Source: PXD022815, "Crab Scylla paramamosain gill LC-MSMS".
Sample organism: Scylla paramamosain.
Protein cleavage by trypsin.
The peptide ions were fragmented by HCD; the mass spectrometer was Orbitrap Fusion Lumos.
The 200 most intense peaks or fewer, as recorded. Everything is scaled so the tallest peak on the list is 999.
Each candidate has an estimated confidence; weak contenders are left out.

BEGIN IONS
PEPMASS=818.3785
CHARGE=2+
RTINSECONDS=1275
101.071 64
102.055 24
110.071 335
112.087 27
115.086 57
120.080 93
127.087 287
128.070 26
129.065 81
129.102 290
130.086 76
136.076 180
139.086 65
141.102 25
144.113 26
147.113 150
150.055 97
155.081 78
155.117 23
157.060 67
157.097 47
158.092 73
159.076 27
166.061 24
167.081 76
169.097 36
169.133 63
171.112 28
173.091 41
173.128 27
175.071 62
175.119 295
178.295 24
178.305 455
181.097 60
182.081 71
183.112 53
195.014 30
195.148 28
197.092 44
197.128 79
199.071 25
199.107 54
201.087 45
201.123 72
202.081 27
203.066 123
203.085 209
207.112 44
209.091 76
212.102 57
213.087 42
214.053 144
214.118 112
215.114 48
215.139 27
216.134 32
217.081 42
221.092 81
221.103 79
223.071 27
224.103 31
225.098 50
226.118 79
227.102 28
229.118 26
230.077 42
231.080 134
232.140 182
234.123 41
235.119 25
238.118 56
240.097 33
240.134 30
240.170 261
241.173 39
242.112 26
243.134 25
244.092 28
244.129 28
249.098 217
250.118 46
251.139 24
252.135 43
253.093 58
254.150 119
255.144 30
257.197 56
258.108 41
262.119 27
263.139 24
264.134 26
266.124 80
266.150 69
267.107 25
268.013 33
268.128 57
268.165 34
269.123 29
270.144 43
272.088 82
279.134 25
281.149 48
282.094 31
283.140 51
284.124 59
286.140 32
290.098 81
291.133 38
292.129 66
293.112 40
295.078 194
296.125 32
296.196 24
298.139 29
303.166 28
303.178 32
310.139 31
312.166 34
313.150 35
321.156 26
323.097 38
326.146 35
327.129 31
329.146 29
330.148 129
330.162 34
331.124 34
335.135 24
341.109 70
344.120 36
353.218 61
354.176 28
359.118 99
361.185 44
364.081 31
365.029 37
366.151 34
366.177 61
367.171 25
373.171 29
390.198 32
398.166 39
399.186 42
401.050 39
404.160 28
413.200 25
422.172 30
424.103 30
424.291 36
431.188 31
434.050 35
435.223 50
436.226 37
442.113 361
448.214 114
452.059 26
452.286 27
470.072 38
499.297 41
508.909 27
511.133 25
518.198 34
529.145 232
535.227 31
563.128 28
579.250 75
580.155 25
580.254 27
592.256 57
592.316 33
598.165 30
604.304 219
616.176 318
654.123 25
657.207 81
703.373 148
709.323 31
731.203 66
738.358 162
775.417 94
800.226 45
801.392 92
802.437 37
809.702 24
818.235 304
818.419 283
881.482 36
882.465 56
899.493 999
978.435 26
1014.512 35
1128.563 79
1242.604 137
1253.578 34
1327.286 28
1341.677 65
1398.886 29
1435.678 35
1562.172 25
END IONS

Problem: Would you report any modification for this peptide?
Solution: Yes, it has oxidation on M1 and oxidation on M2.

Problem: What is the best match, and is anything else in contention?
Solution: M(+15.99)M(+15.99)VNGGDPVVGVSEGR - very strong

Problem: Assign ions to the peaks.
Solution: y1+ 175.119, y2+ 232.140, y3+ 361.185, y4+ 448.214, y6+ 604.304, y7+ 703.373, y8+ 802.437, y9+ 899.493, y10+ 1014.512, y12+ 1128.563, y13+ 1242.604, y14+ 1341.677, b2+ 295.078, y1-NH3+ 158.092, y2-NH3+ 215.114, y4-NH3+ 431.188, y9-H2O+ 881.482, y9-NH3+ 882.465, b2-CH4SO+ 231.080, b3-CH4SO+ 330.148, a3+ 366.151, internal GVS-H2O 226.118, internal GGD 230.077, internal GVS 244.129, internal PVV 296.196, internal GGDP 327.129, internal NGGD 344.120, internal PVVG 353.218, internal GVSE 373.171, internal PVVGV 452.286, E immonium 102.055, R-NH3 immonium 112.087

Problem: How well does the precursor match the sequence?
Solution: Against the calculated m/z of 818.3769, the error is +2.0 ppm.

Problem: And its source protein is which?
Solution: Basement membrane-specific heparan sulfate proteoglycan core protein (O3P69_003490, A0AAW0UMJ9), residues 2124 to 2139.

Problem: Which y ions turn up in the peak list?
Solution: y1, y2, y3, y4, y6, y7, y8, y9, y10, y12, y13 and y14.

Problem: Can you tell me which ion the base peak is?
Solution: The signal at m/z 899.493 corresponds to y9+, namely the last 9 residues (PVVGVSEGR), charge 1+.